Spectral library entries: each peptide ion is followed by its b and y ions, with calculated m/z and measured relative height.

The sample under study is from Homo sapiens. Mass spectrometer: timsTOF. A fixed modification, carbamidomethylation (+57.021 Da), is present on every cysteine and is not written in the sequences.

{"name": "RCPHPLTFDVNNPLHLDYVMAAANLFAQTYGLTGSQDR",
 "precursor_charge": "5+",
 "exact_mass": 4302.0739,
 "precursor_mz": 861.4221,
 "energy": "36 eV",
 "m_z": [505.237, 549.265, 551.251, 562.258, 562.769, 613.294, 648.813, 663.306, 761.388, 776.390, 831.414, 833.411, 996.474, 1095.531, 1097.522, 1145.065, 1225.581, 1296.618, 1317.141, 1374.163],
 "y": [34, 69, 55, 44, 63, 87, 57, 52, 49, 38, 100, 48, 21, 53, 33, 43, 38, 27, 48, 37],
 "ion": ["y4", "y10++", "b4", "y5", "b9++", "y11++", "y12++", "y6", "b6", "y7", "b14++", "y8", "y9", "b18++", "y10", "b19++", "y11", "y12", "b23++", "b24++"]}

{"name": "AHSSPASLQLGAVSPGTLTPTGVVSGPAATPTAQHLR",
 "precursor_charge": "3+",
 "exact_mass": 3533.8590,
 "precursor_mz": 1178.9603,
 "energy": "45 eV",
 "m_z": [383.167, 751.373, 822.458, 879.432, 1162.633, 1219.654, 1357.211],
 "y": [97, 68, 100, 49, 71, 48, 38],
 "ion": ["b4", "b8", "y7", "b9", "y11", "y12", "b30++"]}

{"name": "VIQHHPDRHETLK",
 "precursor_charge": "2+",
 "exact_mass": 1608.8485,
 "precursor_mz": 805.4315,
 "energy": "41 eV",
 "m_z": [341.218, 478.277, 490.287, 615.336, 783.447, 827.416, 898.474, 995.527, 1132.586, 1269.645],
 "y": [100, 49, 32, 39, 33, 40, 100, 46, 29, 19],
 "ion": ["b3", "b4", "y4", "b5", "y6", "b7", "y7", "y8", "y9", "y10"]}